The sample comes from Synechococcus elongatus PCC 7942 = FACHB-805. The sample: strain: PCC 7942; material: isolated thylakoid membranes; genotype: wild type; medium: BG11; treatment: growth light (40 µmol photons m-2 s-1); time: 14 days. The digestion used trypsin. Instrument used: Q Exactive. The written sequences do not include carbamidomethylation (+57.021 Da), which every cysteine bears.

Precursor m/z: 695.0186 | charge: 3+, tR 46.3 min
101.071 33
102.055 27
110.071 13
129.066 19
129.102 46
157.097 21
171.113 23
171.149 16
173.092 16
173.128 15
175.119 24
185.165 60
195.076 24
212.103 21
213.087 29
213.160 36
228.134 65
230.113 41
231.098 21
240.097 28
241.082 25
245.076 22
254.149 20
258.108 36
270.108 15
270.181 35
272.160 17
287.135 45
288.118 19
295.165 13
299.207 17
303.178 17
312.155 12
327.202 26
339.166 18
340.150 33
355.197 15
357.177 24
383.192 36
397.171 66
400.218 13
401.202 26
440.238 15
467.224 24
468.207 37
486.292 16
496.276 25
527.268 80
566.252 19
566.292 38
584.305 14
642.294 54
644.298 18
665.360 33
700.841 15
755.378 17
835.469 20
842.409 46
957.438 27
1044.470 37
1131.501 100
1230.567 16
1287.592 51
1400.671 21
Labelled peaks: 1131.501 = y10 | 527.268 = y4 | 397.171 = b4-NH3 | 228.134 = int(VGA) | 185.165 = int(VL-CO) | 642.294 = y5 | 1287.592 = y12 | 129.102 = int(VG-CO) | 842.409 = y7 | 230.113 = a2 | 566.292 = b6-H2O | 468.207 = b5-NH3 | 1044.470 = y9 | 213.160 = int(VL) | 258.108 = b2 | 270.181 = int(AVV) | 665.360 = b7-H2O | 101.071 = a1 | 340.150 = b3-NH3 | 240.097 = b2-H2O | 102.055 = imm(E) | 957.438 = y8 | 327.202 = int(VGAV) | 241.082 = b2-NH3 | 175.119 = y1 | 467.224 = b5-H2O | 357.177 = b3 | 171.113 = int(AV) | 157.097 = int(VG) | 1400.671 = y13 | 835.469 = b9-H2O | 129.066 = int(GA) | 566.252 = y10++ | 644.298 = y12++ | 339.166 = b3-H2O | 755.378 = y6 | 303.178 = y2 | 1230.567 = y11 | 440.238 = y3 | 700.841 = y13++ | 584.305 = b6 | 110.071 = imm(H)
Match: QEVGAVVLGVSSDSIDSHQR
Estimated probability: 99%
Competing matches: -
PTMs: none
Calculated monoisotopic mass: 2082.0342 Da
Cleavages seen: 16 of 19
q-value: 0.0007
Source protein: thioredoxin-dependent peroxiredoxin (Synpcc7942_1942, Q31LU7)
Position in protein: 61-80
Taxon: Synechococcus elongatus